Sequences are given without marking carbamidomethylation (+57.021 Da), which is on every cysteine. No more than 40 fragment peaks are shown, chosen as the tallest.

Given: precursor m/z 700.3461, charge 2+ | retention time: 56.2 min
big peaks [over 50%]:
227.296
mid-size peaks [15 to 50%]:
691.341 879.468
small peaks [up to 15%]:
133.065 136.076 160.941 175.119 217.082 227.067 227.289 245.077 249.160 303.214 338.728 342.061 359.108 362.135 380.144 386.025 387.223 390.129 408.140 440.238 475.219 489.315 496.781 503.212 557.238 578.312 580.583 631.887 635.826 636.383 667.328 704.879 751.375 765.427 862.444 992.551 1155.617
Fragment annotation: 879.47 = y(7)+ | 691.34 = parent-H2O++ | 136.08 = imm Y | 408.14 = b(3)+ | 245.08 = b(2)+ | 992.55 = y(8)+ | 578.31 = y(9)++ | 636.38 = y(5)+ | 765.43 = y(6)+ | 489.32 = y(4)+ | 862.44 = y(7)-NH3+ | 1155.62 = y(9)+ | 390.13 = b(3)-H2O+ | 496.78 = y(8)++ | 227.07 = b(2)-H2O+ | 635.83 = y(10)++ | 217.08 = a(2)+ | 303.21 = y(2)+ | 440.24 = y(7)++ | 503.21 = b(4)-H2O+ | 380.14 = a(3)+
Top candidate: EDYINEFSVRK
Assignment confidence: very strong
PTMs: none | Monoisotopic mass: 1398.6779 Da | Protein match: Complement component C9 (C9, P02748) | Protein positions: 499-509 | Measured neutral mass: 1398.678 Da | Order taken from the database: S8-V9, R10-K11

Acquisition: The sample comes from Homo sapiens. Proteolysis was carried out with trypsin. Recorded with HCD fragmentation (instrument: Orbitrap Exploris 480).